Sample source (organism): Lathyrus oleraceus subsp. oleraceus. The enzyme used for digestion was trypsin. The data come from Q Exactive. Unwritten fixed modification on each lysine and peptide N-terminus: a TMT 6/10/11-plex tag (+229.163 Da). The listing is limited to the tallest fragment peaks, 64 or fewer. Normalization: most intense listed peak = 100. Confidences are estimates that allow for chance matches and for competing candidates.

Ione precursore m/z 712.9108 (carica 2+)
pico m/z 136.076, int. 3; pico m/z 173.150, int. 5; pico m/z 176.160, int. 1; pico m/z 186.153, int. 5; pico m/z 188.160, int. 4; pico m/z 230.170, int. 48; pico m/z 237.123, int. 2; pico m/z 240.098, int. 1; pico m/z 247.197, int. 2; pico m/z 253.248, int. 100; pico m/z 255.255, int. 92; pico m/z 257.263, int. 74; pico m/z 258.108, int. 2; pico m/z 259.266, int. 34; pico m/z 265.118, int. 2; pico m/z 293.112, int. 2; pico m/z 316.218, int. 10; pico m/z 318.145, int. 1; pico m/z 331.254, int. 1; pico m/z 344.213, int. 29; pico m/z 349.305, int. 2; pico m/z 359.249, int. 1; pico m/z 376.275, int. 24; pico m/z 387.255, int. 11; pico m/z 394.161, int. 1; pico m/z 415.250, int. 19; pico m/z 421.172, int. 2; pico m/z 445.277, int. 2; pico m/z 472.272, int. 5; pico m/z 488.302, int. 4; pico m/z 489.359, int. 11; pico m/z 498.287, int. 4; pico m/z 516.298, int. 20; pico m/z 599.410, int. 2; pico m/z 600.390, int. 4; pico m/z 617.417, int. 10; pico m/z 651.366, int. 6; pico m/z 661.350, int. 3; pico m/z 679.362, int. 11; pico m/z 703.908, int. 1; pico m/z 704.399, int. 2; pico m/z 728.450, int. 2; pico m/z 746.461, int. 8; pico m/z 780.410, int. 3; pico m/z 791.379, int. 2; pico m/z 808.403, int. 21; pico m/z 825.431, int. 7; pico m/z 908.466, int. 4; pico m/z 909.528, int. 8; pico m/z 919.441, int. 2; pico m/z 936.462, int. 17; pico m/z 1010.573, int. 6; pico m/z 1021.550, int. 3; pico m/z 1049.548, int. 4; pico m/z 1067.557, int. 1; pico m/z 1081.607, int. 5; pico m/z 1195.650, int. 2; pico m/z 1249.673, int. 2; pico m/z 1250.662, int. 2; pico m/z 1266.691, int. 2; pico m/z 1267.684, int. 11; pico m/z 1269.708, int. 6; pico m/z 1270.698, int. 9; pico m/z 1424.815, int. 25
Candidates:
1. NATYEQIK | high
Chemical formula: C58[13C]8H107N13[15N]2O19
Monoisotopic mass: 1423.8077 Da
Bond coverage: 7 of 7
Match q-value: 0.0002
Order taken from the database: none
Fragment annotation:
pico m/z 136.076, int. 3 <Imm-Y>; pico m/z 173.150, int. 5 <?>; pico m/z 176.160, int. 1 <?>; pico m/z 186.153, int. 5 <?>; pico m/z 188.160, int. 4 <?>; pico m/z 230.170, int. 48 <tag ion>; pico m/z 237.123, int. 2 <?>; pico m/z 240.098, int. 1 <?>; pico m/z 247.197, int. 2 <?>; pico m/z 253.248, int. 100 <?>; pico m/z 255.255, int. 92 <?>; pico m/z 257.263, int. 74 <?>; pico m/z 258.108, int. 2 <?>; pico m/z 259.266, int. 34 <?>; pico m/z 265.118, int. 2 <?>; pico m/z 293.112, int. 2 <?>; pico m/z 316.218, int. 10 <a1>; pico m/z 318.145, int. 1 <?>; pico m/z 331.254, int. 1 <?>; pico m/z 344.213, int. 29 <b1>; pico m/z 349.305, int. 2 <?>; pico m/z 359.249, int. 1 <y1-NH3>; pico m/z 376.275, int. 24 <y1>; pico m/z 387.255, int. 11 <a2>; pico m/z 394.161, int. 1 <int(TYE)>; pico m/z 415.250, int. 19 <b2>; pico m/z 421.172, int. 2 <int(YEQ)>; pico m/z 445.277, int. 2 <?>; pico m/z 472.272, int. 5 <?>; pico m/z 488.302, int. 4 <a3>; pico m/z 489.359, int. 11 <y2>; pico m/z 498.287, int. 4 <b3-H2O>; pico m/z 516.298, int. 20 <b3>; pico m/z 599.410, int. 2 <y3-H2O>; pico m/z 600.390, int. 4 <y3-NH3>; pico m/z 617.417, int. 10 <y3>; pico m/z 651.366, int. 6 <a4>; pico m/z 661.350, int. 3 <b4-H2O>; pico m/z 679.362, int. 11 <b4>; pico m/z 703.908, int. 1 <parent-H2O++>; pico m/z 704.399, int. 2 <parent-NH3++>; pico m/z 728.450, int. 2 <y4-H2O>; pico m/z 746.461, int. 8 <y4>; pico m/z 780.410, int. 3 <a5>; pico m/z 791.379, int. 2 <b5-NH3>; pico m/z 808.403, int. 21 <b5>; pico m/z 825.431, int. 7 <?>; pico m/z 908.466, int. 4 <a6>; pico m/z 909.528, int. 8 <y5>; pico m/z 919.441, int. 2 <b6-NH3>; pico m/z 936.462, int. 17 <b6>; pico m/z 1010.573, int. 6 <y6>; pico m/z 1021.550, int. 3 <a7>; pico m/z 1049.548, int. 4 <b7>; pico m/z 1067.557, int. 1 <?>; pico m/z 1081.607, int. 5 <y7>; pico m/z 1195.650, int. 2 <?>; pico m/z 1249.673, int. 2 <?>; pico m/z 1250.662, int. 2 <?>; pico m/z 1266.691, int. 2 <?>; pico m/z 1267.684, int. 11 <?>; pico m/z 1269.708, int. 6 <?>; pico m/z 1270.698, int. 9 <?>; pico m/z 1424.815, int. 25 <parent>